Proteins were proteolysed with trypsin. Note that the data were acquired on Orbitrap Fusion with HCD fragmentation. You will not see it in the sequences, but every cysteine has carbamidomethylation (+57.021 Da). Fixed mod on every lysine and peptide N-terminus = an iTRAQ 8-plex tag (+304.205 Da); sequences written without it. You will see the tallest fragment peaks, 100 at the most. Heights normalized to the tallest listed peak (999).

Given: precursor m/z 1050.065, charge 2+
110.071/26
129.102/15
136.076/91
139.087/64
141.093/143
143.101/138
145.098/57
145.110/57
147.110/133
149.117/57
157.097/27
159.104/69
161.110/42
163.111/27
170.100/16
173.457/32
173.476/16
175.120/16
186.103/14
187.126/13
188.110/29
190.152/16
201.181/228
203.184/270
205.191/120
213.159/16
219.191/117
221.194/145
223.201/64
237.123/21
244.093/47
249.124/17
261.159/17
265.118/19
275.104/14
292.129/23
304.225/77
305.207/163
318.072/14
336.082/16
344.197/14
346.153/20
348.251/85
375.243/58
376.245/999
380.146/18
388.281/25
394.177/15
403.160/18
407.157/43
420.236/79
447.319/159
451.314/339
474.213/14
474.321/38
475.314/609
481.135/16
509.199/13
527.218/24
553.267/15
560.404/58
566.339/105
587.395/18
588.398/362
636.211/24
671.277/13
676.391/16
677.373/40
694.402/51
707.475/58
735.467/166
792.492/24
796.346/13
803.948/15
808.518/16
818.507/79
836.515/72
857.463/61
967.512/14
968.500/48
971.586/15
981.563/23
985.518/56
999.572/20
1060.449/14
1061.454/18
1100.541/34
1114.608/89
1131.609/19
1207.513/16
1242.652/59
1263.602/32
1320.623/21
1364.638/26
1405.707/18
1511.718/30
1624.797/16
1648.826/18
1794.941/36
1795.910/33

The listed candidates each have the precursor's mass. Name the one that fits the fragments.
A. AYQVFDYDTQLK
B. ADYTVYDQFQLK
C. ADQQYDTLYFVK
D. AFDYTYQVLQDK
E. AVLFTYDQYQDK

E = AVLFTYDQYQDK. Count the b and y ions that match: 3 for A, 3 for B, 3 for C, 6 for D and 20 for E.

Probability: 0.99
Labelled peaks: 376.245 [b1+], 475.314 [b2+], 588.398 [b3+], 451.314 [y1+], 735.467 [b4+], 305.207 [cleaved tag], 447.319 [a2+], 566.339 [y2+], 136.076 [Imm-Y], 1114.608 [b7+], 348.251 [a1+], 818.507 [b5-H2O+], 836.515 [b5+], 857.463 [y4+], 1242.652 [b8+], 560.404 [a3+], 985.518 [y5+], 694.402 [y3+], 968.500 [y5-NH3+], 244.093 [DQ internal], 677.373 [y3-NH3+], 1100.541 [y6+], 1263.602 [y7+], 1511.718 [y9+], 1364.638 [y8+], 981.563 [b6-H2O+], 237.123 [TY-CO internal], 999.572 [b6+], 265.118 [TY internal], 1405.707 [b9+], 1648.826 [b11+], 261.159 [LF internal], 676.391 [y3-H2O+], 1624.797 [y10+], 808.518 [a5+], 213.159 [VL internal], 967.512 [y5-H2O+]